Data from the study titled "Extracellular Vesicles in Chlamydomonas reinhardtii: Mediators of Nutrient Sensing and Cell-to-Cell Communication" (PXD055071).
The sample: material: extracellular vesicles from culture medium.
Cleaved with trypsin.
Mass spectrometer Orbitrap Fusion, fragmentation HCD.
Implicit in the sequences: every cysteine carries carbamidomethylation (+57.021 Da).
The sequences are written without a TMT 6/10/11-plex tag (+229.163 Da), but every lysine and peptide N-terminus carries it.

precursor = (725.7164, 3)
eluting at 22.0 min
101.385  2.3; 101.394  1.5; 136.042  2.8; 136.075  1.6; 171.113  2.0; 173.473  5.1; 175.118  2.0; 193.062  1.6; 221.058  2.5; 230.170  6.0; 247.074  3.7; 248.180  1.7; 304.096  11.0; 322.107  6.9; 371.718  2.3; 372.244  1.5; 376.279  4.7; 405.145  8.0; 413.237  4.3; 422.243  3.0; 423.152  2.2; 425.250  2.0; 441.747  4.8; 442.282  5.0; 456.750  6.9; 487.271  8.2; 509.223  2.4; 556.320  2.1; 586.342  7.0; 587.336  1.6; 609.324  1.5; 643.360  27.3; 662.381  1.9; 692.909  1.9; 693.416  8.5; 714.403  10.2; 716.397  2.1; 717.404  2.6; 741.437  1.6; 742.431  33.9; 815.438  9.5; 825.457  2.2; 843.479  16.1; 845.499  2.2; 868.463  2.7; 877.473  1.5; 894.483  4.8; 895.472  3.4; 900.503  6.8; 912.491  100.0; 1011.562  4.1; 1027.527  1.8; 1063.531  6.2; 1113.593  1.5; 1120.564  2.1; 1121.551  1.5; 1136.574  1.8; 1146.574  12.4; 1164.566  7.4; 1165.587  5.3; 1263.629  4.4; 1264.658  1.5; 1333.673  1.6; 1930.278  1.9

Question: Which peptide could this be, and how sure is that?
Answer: AADVGVTGM(diox)TVPTASNPLGR
ID confidence: 90%

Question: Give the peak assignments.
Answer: 175.118 y1; 442.282 y4; 556.320 y5; 815.438 y8; 912.491 y9; 456.750 y9 2+; 1011.562 y10; 372.244 b2; 487.271 b3; 586.342 b4; 643.360 b5; 742.431 b6; 843.479 b7; 900.503 b8; 1063.531 b9; 1164.566 b10; 1263.629 b11; 425.250 y4-NH3; 894.483 y9-H2O; 895.472 y9-NH3; 825.457 b7-H2O; 1146.574 b10-H2O; 171.113 int. LG; 193.062 int. GM(diox)-CO; 221.058 int. GM(diox); 304.096 int. TGM(diox)-H2O; 322.107 int. TGM(diox); 423.152 int. TGM(diox)T; 230.170 cleaved tag

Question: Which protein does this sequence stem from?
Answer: Plasma membrane ATPase (PMA2, Q93Z22), residues 990 to 1009.

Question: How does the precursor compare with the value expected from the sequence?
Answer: +3.2 ppm, based on a calculated m/z of 725.7141.

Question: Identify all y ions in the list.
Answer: y1, y4, y5, y8, y9 and y10.